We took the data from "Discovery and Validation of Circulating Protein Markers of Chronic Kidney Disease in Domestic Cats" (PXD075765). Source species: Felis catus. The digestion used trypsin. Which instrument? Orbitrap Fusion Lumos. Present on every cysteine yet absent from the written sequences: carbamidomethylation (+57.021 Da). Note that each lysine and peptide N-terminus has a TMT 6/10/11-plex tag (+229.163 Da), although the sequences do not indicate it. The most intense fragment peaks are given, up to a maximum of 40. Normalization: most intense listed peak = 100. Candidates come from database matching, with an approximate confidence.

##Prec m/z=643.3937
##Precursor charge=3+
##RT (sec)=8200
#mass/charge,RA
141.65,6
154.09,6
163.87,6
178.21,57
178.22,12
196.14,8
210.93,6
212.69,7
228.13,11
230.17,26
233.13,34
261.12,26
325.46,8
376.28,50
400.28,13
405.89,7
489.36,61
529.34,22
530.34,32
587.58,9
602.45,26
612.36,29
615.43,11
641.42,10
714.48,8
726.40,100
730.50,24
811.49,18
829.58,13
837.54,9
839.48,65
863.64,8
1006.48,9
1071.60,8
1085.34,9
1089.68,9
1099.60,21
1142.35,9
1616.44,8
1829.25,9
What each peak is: {"376.28": "y1", "489.36": "y2", "602.45": "y3", "730.50": "y4", "829.58": "y5", "1089.68": "y7", "400.28": "b2", "612.36": "b4", "726.40": "b5", "839.48": "b6", "1099.60": "b8", "811.49": "a6", "1071.60": "a8", "228.13": "internal-NL", "233.13": "internal-PY-CO", "261.12": "internal-PY", "230.17": "whole tag"}
Proposed peptide: IGPDNLPYVQILK
Assignment confidence: 99%
Mods: only the fixed ones
Formula: C85[13C]8H152N18[15N]2O23
Share of listed intensity explained: 66%
Taxon: Felis catus
Observed mass: 1927.159 Da